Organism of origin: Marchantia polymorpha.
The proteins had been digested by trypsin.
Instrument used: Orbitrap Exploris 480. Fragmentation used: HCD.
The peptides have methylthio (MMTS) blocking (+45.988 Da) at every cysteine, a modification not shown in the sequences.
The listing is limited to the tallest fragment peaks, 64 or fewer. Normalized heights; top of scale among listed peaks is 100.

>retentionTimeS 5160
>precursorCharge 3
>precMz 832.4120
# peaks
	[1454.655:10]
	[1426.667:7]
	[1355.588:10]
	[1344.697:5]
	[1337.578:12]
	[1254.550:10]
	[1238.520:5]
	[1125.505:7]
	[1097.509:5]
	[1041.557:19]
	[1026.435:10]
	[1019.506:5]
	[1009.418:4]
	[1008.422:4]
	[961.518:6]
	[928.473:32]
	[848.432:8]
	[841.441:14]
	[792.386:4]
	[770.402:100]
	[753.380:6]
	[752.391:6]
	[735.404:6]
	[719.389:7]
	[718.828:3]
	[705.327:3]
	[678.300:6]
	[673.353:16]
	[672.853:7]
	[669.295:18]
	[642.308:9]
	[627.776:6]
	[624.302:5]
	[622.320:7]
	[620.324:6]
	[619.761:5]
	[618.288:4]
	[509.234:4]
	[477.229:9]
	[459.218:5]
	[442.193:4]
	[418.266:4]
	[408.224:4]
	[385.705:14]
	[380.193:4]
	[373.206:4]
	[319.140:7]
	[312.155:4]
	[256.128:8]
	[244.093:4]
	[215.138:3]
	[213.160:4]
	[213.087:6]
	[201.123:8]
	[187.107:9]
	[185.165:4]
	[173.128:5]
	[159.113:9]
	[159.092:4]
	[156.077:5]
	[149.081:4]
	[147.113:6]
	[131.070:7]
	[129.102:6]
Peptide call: VSSANVDTETVETVISAPPVNSEK + a sodium ion in place of a proton (+21.982 Da) (site open) (90%)
From protein: Uncharacterized protein (AXG93_1823s1020, A0A176VWK6)
Residues: 1062-1085
Observed mass: 2494.214 Da
Peak assignments: y1 = 147.113, y4 = 477.229, y6 = 673.353, y7 = 770.402, y7^2+ = 385.705, y8 = 841.441, y9 = 928.473, y10 = 1041.557, y14^2+ = 735.404, b2 = 187.107, b5 = 459.218, b10 = 1026.435, b11 = 1125.505, b12 = 1254.550, b13 = 1355.588, b14 = 1454.655, y1-H2O = 129.102, y7-H2O = 752.391, y7-NH3 = 753.380, b3-H2O = 256.128, b5-NH3 = 442.193, b10-H2O = 1008.422, b10-NH3 = 1009.418, b13-H2O = 1337.578, a2 = 159.113, a11 = 1097.509, a14 = 1426.667, internal-TV-CO = 173.128, internal-VI-CO = 185.165, internal-TV = 201.123, internal-VI = 213.160, internal-PPVN = 408.224, internal-PPVNSE = 624.302